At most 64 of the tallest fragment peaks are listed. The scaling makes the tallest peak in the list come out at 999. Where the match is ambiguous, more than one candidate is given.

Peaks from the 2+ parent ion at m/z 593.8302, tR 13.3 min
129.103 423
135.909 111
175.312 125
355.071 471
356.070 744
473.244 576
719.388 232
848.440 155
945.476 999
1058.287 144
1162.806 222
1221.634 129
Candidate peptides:
1) KIPEQNSSKR, probability 0.60
2) anything else, probability 0.40
Precursor neutral mass: 1185.646 Da
Peaks accounted for: 473.244 y8++, 719.388 y6, 945.476 y8

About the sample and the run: Sample organism: Saccharomyces cerevisiae. Conditions of this sample: material: mitochondria. The peptides result from digestion with trypsin. Recorded on Orbitrap Exploris 480.